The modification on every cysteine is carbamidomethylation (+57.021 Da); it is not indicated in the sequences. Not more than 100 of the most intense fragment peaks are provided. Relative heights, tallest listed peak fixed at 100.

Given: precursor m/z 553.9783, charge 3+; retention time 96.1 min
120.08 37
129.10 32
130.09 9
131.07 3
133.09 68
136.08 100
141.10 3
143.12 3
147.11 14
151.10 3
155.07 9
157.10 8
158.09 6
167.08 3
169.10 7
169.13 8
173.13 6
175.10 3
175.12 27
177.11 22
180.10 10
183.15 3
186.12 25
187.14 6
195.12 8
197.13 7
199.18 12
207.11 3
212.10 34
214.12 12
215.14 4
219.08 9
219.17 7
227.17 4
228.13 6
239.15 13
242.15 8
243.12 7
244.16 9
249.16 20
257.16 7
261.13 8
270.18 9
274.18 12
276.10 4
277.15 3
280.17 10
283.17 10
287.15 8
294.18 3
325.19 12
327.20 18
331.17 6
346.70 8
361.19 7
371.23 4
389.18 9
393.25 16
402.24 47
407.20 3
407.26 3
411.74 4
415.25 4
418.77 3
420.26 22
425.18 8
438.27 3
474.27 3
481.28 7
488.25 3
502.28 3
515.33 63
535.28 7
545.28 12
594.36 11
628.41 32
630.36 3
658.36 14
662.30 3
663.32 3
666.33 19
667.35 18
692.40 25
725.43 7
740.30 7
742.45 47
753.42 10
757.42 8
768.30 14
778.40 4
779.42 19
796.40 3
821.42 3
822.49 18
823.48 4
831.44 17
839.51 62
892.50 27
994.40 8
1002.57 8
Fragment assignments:
* 175.12 = y1 +R
* 274.18 = y2 +V
* 402.24 = y3 +Q
* 515.33 = y4 +I
* 628.41 = y5 +L
* 742.45 = y6 +N
* 839.51 = y7 +P
* 420.26 = y7²⁺
* 1002.57 = y8 +Y
* 157.10 = b2 +GV
* 270.18 = b3 +L
* 488.25 = b5 +M(ox)A
* 545.28 = b6 +G
* 658.36 = b7 +L
* 821.42 = b8 +Y
* 158.09 = y1-NH3
* 257.16 = y2-NH3
* 725.43 = y6-NH3
* 822.49 = y7-NH3
* 411.74 = y7-NH3²⁺
* 481.28 = b6-CH4SO
* 594.36 = b7-CH4SO
* 757.42 = b8-CH4SO
* 129.10 = a2
* 630.36 = a7
* 199.18 = int LI-CO
* 212.10 = int PN
* 219.08 = int M(ox)A
* 227.17 = int LI
* 228.13 = int NL
* 242.15 = int IQ
* 249.16 = int LY-CO
* 261.13 = int LM(ox)
* 276.10 = int M(ox)AG
* 277.15 = int LY
* 325.19 = int PNL
* 389.18 = int LM(ox)AG
* 136.08 = Y immonium
Peptide call: GVLM(ox)AGLYPNLIQVR
Confidence: confident, 99%
Mods: oxidation on M4; Molecular formula: C75H126N20O20S; Precursor error: -2.8 ppm; Explained intensity: 53%; Bond coverage: 12 of 14; Protein's organism: Homo sapiens; Observed mass: 1658.913 Da

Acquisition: The sample derives from Homo sapiens. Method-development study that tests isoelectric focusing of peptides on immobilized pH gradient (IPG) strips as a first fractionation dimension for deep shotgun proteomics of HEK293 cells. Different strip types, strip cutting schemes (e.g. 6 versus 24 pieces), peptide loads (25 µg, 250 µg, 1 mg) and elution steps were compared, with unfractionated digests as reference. The digest was prepared with trypsin. Peptides were fragmented with HCD.